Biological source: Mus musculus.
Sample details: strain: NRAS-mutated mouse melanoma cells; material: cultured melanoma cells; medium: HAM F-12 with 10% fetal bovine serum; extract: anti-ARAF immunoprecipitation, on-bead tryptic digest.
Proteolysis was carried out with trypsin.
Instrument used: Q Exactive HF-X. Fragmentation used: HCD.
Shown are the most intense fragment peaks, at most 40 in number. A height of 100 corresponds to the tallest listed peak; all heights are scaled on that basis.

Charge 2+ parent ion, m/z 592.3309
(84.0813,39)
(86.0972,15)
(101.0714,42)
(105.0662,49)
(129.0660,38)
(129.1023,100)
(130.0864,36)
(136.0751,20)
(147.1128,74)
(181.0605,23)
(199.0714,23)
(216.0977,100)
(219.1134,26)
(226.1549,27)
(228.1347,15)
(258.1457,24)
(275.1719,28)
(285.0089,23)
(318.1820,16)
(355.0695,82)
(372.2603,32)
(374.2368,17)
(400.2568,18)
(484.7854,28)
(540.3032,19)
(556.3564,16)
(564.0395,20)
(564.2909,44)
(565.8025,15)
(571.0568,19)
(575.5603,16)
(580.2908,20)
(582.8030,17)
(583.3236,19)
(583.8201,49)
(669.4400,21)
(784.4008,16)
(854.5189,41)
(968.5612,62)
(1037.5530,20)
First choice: SQNGQLRGPVK (99%)
Mods: none
Chemical formula: C49H86N18O16
Monoisotopic mass: 1182.6469 Da
Error: +0.3 ppm
Intensity explained: 56%
Backbone bonds with an ion: 6 of 10
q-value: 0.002
Organism: Mus musculus
Termini: one end was not made by the enzyme
Order not shown by the fragments: S1-Q2, G4-Q5, G8-V10
Annotated peaks: 84.08 (K-NH3 immonium) | 86.10 (L/I immonium) | 101.07 (Q immonium) | 129.10 (y1-H2O) | 130.09 (y1-NH3) | 147.11 (y1) | 199.07 (b2-NH3) | 216.10 (b2) | 400.26 (y4) | 484.79 (y9 2+) | 540.30 (y10-NH3 2+) | 556.36 (y5) | 583.32 (precursor-H2O 2+) | 583.82 (precursor-NH3 2+) | 669.44 (y6) | 784.40 (b7) | 854.52 (y8) | 968.56 (y9) | 1037.55 (b10)